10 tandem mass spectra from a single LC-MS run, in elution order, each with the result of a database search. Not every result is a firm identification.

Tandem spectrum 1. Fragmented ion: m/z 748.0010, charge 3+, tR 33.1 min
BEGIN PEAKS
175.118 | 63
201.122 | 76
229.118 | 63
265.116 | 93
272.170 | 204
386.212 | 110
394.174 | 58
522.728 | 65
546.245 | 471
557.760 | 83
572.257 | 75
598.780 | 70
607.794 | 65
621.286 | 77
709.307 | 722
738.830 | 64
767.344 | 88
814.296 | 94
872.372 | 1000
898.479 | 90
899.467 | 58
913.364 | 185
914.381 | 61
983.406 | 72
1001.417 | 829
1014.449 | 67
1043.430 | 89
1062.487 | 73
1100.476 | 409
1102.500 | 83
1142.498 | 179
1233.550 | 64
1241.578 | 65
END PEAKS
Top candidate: TKE(-h2o)EYGHSEVVEYYC(cam)NPR
Confidence: outside chance, 20%
Competing matches: TKEE(-h2o)YGHSEVVEYYC(cam)NPR [outside chance, 20%]; TKEEYGHSE(-h2o)VVEYYC(cam)NPR [outside chance, 20%]; TKEEYGHS(-h2o)EVVEYYC(cam)NPR [outside chance, 15%]
The peaks do not settle the modification site.
Interpreted peaks (top candidate):
175.118	y1
201.122	int EV-CO
229.118	int EV
265.116	y4-NH3++
272.170	y2
386.212	y3
546.245	y4
621.286	b11++
709.307	y5
767.344	b13++
872.372	y6
983.406	y7-H2O
1001.417	y7
1043.430	b9
1100.476	y8
1142.498	b10
1241.578	b11

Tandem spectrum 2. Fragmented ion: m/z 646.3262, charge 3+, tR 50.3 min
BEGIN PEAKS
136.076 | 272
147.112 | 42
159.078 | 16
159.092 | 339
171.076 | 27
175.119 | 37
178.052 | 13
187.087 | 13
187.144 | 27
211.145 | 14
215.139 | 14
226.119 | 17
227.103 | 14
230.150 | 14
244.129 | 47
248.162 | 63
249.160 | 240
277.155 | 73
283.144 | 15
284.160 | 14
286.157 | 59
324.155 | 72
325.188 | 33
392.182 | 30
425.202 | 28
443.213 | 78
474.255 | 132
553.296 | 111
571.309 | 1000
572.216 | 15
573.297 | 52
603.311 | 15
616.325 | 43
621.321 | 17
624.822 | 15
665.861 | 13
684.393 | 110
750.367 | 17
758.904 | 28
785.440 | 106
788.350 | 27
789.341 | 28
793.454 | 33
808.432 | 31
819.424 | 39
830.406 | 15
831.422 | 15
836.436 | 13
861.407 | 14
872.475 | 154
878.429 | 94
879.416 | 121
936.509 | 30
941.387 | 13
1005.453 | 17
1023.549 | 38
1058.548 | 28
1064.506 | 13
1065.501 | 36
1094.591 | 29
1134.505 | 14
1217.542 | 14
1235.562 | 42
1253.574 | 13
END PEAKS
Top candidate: YLDKTEQWSTLPPETK at M+1
Confidence: favoured, 70%
Competing matches: YLDKTEQ(deam)WSTLPPETK [outside chance, 15%]
A deamidated peptide is hard to tell from a heavier isotope of the unmodified one.
Interpreted peaks (top candidate):
136.076	Y immonium
147.112	y1
159.092	W immonium
187.144	int TL-CO
211.145	int LP
215.139	int TL
227.103	int PE
230.150	y2-H2O
244.129	int DK
248.162	y2
249.160	a2
277.155	b2
286.157	y5++
324.155	int PPE
392.182	b3
425.202	int PPET
474.255	y4
553.296	y5-H2O
571.309	y5
603.311	b5-H2O
621.321	b5
684.393	y6
750.367	b6
785.440	y7
830.406	y14++
861.407	b7-NH3
872.475	y8
878.429	b7
1058.548	y9
1064.506	b8
1065.501	b8 isotope
1134.505	b9-NH3
1235.562	b10-NH3

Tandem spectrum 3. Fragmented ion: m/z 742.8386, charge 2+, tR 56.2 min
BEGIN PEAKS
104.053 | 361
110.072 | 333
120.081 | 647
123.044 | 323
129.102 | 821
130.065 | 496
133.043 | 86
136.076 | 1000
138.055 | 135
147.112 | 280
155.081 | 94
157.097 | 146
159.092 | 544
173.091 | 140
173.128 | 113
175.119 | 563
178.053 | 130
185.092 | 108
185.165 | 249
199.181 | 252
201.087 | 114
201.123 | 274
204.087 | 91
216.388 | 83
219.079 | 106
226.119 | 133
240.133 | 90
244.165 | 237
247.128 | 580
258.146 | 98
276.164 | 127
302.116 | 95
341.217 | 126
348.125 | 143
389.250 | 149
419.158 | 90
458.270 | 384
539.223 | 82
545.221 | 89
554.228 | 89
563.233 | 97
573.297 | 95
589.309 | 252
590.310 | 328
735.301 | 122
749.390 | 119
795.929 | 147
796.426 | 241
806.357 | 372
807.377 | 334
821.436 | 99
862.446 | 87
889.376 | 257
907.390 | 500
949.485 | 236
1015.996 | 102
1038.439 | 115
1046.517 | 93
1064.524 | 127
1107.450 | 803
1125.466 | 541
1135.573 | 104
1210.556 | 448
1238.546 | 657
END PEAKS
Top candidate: YRGDQDATMSILD
Confidence: secure, 99%
Interpreted peaks:
104.053	M immonium
136.076	Y immonium
247.128	y2
419.158	int DATM
554.228	b10-H2O++
563.233	b10++
735.301	b6
806.357	b7
889.376	b8-H2O
907.390	b8
1038.439	b9
1107.450	b10-H2O
1125.466	b10
1210.556	a11
1238.546	b11

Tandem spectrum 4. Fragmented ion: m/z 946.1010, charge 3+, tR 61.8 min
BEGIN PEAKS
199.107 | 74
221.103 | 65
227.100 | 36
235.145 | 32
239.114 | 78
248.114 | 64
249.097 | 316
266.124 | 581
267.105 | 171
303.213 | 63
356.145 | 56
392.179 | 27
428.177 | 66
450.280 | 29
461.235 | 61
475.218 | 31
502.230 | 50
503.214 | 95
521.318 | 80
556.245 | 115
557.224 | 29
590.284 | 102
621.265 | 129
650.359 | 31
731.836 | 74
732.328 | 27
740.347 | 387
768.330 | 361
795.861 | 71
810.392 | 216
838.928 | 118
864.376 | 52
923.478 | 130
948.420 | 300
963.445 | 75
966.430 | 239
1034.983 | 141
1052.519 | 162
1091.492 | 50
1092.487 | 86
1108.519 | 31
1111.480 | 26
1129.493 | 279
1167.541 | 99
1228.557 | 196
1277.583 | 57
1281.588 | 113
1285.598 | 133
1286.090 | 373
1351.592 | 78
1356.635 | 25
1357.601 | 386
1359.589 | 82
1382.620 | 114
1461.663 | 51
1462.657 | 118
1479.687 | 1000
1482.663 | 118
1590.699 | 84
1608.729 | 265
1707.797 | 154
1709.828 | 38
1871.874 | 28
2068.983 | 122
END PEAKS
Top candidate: HQPQ(deam)EFPTYVEPTNDEIC(cam)EAFRK
Confidence: probable, 95%
Interpreted peaks:
199.107	int PT
248.114	b2-H2O
249.097	b2-NH3
266.124	b2
303.213	y2
356.145	int PQ(deam)E
392.179	int YVE
428.177	int PTND
450.280	y3
461.235	int PTYV
475.218	int EFPT
503.214	int PQ(deam)EF
521.318	y4
556.245	b9-H2O++
590.284	int PTYVE
621.265	b5
650.359	y5
731.836	y12-NH3++
740.347	y12++
768.330	b6
795.861	y13-H2O++
810.392	y6
923.478	y7
948.420	b8-H2O
966.430	b8
1034.983	y17++
1052.519	y8
1108.519	y18++
1111.480	b9-H2O
1129.493	b9
1167.541	y9
1228.557	b10
1277.583	y21-NH3++
1281.588	y10
1286.090	y21++
1357.601	b11
1462.657	y12-NH3
1479.687	y12
1608.729	y13
1707.797	y14

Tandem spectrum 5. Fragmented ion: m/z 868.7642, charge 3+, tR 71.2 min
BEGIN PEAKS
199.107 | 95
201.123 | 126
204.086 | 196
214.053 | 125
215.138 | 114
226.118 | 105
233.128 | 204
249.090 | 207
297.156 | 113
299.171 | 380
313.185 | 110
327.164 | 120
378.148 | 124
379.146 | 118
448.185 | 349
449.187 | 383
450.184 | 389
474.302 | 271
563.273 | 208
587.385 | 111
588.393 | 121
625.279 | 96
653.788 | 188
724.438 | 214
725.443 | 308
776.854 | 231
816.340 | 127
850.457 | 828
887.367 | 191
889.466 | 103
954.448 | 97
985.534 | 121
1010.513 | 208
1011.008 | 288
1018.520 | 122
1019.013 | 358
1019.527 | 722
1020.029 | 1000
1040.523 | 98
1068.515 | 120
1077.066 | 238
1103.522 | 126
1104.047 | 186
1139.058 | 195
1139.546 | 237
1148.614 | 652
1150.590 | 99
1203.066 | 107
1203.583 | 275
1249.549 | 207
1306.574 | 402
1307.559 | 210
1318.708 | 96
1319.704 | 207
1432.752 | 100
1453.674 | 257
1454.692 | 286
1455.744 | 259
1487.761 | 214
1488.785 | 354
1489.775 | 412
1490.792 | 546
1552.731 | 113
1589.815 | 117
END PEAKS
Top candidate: C(cam)FVC(cam)SLC(cam)RKPFPIGDKVTFSGK at M+1
Confidence: outside chance, 30%
Interpreted peaks:
776.854	b12++
1148.614	y11
1552.731	b12

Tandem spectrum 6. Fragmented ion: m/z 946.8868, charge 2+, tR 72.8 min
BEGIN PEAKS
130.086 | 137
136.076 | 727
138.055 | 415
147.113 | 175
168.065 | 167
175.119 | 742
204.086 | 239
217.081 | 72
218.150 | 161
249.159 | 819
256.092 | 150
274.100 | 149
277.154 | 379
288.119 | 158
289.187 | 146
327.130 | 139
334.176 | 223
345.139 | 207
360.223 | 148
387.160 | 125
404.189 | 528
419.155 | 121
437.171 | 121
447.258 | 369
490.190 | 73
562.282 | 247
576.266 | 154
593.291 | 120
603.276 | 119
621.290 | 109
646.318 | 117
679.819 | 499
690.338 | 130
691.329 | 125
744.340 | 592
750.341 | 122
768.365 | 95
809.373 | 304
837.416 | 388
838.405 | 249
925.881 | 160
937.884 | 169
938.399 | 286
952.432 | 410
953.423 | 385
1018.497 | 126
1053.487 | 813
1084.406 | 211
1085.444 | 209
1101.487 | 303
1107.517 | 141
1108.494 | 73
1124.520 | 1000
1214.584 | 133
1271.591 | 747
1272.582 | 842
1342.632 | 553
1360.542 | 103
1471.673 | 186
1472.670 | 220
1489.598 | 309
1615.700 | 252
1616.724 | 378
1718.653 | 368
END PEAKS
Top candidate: C(pyrocam)FDETRYEYLEGGDR
Confidence: favoured, 70%
Interpreted peaks:
136.076	Y immonium
175.119	y1
387.160	y4-NH3
404.189	y4
646.318	y6
679.819	y11++
744.340	y12++
809.373	y7
937.884	precursor-H2O++
1084.406	b8
1101.487	y9
1360.542	b10
1489.598	b11
1718.653	b14

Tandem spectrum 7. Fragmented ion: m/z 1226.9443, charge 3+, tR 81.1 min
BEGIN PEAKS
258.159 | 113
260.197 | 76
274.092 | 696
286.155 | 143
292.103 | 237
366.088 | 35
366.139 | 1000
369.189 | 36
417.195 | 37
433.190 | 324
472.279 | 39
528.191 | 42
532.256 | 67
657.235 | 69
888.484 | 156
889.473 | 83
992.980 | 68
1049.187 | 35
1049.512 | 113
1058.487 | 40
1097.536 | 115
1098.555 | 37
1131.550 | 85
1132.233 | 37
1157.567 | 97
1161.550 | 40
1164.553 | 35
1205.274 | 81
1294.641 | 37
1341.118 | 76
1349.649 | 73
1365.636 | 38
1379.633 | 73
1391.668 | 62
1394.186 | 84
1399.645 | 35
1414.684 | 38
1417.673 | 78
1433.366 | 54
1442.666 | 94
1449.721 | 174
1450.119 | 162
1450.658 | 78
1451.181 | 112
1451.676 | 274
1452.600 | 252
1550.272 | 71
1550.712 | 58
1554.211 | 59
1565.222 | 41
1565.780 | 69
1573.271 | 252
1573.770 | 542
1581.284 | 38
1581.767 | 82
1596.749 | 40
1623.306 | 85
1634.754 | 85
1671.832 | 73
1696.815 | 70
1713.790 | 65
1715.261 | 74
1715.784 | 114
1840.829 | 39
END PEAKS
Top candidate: WVM(ox)VPMMSLHHLTIPYFRDEELSC(cam)TVVELK at M+2
Confidence: uncertain, 60%
Interpreted peaks:
258.159	a2
260.197	y2
286.155	b2
369.189	b3-CH4SO
433.190	b3
532.256	b4
992.980	y16++
1049.512	y17++
1365.636	b11
1573.271	y26++
1573.770	y26++ isotope

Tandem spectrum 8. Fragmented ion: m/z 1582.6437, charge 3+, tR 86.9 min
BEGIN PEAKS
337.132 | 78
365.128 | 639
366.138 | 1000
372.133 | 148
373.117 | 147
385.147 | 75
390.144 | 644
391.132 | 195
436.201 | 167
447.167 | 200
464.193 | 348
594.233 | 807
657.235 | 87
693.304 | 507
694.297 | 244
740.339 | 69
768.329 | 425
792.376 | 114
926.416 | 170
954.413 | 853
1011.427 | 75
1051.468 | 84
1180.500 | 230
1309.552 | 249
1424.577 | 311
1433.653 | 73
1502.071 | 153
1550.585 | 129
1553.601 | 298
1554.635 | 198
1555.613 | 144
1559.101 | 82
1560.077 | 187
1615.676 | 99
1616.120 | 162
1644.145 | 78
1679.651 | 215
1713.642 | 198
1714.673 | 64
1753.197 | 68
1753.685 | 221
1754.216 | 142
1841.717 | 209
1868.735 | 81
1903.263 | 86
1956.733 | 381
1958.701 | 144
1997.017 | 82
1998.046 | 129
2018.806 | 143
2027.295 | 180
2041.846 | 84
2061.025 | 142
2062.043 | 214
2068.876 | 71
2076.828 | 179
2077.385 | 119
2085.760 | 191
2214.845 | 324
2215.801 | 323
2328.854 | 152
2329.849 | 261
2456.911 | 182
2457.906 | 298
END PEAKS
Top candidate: DTWVEHWPEEDEC(cam)QDEEN(deam)QKQC(cam)Q(deam)DLGAFTESMVVFGC(cam)PN
Confidence: outside chance, 20%
Competing matches: DTWVEHWPEEDEC(cam)QDEEN(deam)QKQ(deam)C(cam)QDLGAFTESMVVFGC(cam)PN [outside chance, 20%]; DTWVEHWPEEDEC(cam)QDEENQ(deam)KQC(cam)Q(deam)DLGAFTESMVVFGC(cam)PN [outside chance, 15%]; DTWVEHWPEEDEC(cam)QDEENQ(deam)KQ(deam)C(cam)QDLGAFTESMVVFGC(cam)PN [outside chance, 15%]
The peaks do not settle the modification site.
Interpreted peaks (top candidate):
365.128	int FGC(cam)
372.133	y3-H2O
373.117	y3-NH3
385.147	b3-H2O
390.144	y3
447.167	y4
464.193	int VFGC(cam)
594.233	y5
693.304	y6
740.339	a6
768.329	b6
792.376	y7
926.416	a7
954.413	b7
1051.468	b8
1180.500	b9
1309.552	b10
1424.577	b11
1502.071	b23++
1550.585	b24-H2O++
1553.601	b12
1616.120	b25++
1713.642	b13
1753.685	b28++
1841.717	b14
1868.735	b30++
1903.263	b31-H2O++
1956.733	b15
2018.806	b33-NH3++
2027.295	b33++
2076.828	b34++
2085.760	b16
2214.845	b17
2329.849	b18
2457.906	b19

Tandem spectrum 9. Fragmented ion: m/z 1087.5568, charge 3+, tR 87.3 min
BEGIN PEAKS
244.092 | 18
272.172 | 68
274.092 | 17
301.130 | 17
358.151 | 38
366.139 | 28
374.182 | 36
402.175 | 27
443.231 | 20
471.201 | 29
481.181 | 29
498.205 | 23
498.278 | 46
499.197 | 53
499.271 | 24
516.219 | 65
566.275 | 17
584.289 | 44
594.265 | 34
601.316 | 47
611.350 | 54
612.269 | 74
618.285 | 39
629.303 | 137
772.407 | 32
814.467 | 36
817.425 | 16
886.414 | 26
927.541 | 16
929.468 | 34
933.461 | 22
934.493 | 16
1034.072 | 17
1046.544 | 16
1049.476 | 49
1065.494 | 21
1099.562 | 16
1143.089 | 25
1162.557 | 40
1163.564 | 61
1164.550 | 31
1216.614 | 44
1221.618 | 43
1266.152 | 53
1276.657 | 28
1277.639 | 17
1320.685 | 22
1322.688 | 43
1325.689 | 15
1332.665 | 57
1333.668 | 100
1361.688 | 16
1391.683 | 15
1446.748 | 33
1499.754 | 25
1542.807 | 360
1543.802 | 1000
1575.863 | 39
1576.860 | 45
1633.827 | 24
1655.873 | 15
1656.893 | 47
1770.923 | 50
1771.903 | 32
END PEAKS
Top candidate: none found

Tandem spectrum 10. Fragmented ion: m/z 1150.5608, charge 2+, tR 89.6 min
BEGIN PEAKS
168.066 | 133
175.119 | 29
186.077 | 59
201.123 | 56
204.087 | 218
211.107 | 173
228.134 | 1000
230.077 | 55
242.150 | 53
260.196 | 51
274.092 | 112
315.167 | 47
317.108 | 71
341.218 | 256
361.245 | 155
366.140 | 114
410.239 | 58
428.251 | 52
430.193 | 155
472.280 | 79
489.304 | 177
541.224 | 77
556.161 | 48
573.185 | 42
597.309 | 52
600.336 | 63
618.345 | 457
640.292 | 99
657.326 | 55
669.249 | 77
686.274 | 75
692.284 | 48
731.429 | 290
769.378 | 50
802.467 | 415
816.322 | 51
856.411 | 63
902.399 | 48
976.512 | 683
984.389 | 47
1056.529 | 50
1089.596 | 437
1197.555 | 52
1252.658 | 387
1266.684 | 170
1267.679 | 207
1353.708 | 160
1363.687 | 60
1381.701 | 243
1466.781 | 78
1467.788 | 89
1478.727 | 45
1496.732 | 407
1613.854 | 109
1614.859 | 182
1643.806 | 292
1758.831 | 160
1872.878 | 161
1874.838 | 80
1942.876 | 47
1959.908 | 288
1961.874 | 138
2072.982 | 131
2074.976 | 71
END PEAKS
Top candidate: NDNDNIFLSPLSISTAFAMTK at M+1
Confidence: probable, 90%
Interpreted peaks:
230.077	b2
556.161	b5-NH3
573.185	b5
597.309	y5
669.249	b6-NH3
686.274	b6
769.378	y7
816.322	b7-NH3
856.411	y8
1056.529	y10
1266.684	y12
1267.679	y12 isotope
1353.708	y13
1466.781	y14
1467.788	y14 isotope
1613.854	y15
1614.859	y15 isotope

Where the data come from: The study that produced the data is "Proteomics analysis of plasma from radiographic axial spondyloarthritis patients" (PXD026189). The sample analysed here came from Homo sapiens. Sample conditions: material: depleted plasma; time: baseline; treatment: none (pre-treatment); clinical group: axial spondyloarthritis, non-responder. Proteins were subjected to digestion with trypsin. Acquired on Q Exactive HF.